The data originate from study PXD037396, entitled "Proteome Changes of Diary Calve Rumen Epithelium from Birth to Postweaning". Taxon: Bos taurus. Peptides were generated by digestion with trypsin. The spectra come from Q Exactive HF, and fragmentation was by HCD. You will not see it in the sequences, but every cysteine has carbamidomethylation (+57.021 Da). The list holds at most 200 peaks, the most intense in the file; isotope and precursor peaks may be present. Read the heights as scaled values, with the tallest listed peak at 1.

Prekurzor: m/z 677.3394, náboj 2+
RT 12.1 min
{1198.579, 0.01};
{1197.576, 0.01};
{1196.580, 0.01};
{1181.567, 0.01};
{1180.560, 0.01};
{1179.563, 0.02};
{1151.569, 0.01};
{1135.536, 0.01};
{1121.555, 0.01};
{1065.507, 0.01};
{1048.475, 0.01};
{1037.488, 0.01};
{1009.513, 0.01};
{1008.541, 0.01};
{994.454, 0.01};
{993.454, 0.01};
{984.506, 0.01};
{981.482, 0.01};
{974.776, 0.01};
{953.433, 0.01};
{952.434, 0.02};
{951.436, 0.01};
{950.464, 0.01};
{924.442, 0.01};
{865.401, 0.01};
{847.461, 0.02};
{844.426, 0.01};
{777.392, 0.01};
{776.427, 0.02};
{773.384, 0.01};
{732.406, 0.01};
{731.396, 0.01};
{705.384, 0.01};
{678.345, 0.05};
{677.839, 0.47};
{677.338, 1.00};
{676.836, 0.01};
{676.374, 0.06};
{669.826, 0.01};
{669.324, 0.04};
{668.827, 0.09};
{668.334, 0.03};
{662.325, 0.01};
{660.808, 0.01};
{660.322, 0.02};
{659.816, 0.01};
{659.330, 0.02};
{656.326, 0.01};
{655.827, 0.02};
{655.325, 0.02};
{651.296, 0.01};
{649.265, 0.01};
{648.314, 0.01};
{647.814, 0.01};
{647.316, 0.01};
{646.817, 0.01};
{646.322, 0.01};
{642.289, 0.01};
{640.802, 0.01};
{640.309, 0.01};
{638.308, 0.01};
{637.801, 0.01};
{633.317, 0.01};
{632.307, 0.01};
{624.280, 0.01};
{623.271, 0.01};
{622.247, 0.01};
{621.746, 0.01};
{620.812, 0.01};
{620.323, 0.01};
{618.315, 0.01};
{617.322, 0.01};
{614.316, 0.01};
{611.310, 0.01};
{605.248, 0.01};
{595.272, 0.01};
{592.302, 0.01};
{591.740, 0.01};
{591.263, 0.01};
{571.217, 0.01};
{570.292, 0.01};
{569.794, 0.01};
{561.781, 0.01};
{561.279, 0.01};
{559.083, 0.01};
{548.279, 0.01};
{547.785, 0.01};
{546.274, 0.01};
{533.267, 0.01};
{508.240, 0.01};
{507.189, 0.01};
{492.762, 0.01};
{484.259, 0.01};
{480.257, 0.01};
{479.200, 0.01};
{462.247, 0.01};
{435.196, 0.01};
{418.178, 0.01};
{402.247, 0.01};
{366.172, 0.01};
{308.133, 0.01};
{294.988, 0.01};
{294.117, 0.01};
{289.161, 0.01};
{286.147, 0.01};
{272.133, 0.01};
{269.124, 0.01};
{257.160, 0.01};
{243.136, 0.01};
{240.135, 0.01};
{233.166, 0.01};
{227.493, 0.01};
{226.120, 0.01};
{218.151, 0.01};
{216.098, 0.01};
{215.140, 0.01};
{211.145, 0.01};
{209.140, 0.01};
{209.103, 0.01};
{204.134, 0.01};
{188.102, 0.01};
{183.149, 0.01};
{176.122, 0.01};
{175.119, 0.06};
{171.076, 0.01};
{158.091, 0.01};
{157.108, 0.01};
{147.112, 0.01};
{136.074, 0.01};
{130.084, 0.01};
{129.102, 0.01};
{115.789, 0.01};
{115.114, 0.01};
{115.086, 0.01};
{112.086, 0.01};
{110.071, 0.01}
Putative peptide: NTKQEISEINR, carrying a sodium ion in place of a proton (+21.982 Da) at an undetermined site
How sure: 0.90
Runners-up: none
Neutral mass: 1352.664 Da
Interpreted peaks: 112.086: imm R-NH3; 157.108: y1-H2O; 158.091: y1-NH3; 175.119: y1; 176.122: y1 isotope; 188.102: a2; 215.140: EI-CO internal; 216.098: b2; 243.136: EI internal; 257.160: KQ internal; 272.133: y2-NH3; 289.161: y2; 402.247: y3; 533.267: b9 2+; 561.279: y9-NH3 2+; 561.781: y9-NH3 2+ isotope; 569.794: y9 2+; 570.292: y9 2+ isotope; 611.310: y10-H2O 2+; 618.315: y5; 620.323: y10 2+; 623.271: b5; 668.334: p-H2O 2+; 668.827: p-NH3 2+; 669.324: p-NH3 2+ isotope; 669.826: p-NH3 2+ 2nd isotope; 677.338: p 2+; 677.839: p 2+ isotope; 678.345: p 2+ 2nd isotope; 731.396: y6; 732.406: y6 isotope; 865.401: y7-NH3; 924.442: a8; 952.434: b8; 953.433: b8 isotope; 993.454: y8-NH3; 994.454: y8-NH3 isotope; 1048.475: b9-NH3; 1065.507: b9; 1121.555: y9-NH3; 1151.569: a10; 1179.563: b10; 1180.560: b10 isotope; 1181.567: b10 2nd isotope